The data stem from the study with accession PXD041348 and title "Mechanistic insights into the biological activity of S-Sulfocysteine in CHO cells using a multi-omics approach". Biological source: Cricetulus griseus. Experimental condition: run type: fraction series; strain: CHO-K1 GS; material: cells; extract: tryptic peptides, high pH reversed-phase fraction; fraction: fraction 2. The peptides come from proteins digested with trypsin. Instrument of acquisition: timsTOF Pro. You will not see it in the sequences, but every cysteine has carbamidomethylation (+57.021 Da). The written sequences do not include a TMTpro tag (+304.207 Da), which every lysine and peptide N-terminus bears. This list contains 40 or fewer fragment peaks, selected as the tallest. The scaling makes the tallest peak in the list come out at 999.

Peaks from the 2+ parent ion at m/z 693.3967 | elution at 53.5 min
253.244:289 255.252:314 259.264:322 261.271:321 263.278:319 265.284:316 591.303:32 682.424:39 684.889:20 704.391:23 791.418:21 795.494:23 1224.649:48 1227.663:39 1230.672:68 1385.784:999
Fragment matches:
795.494  y5
591.303  b3
704.391  b4
791.418  b5
684.889  p-17(2+)
1385.784  p
Top candidate: GNDISSGK, 0.90
Mods: only the fixed ones
Formula: C46[13C]14H102N12[15N]4O20
Intensity explained: 35%
Precursor neutral mass: 1384.779 Da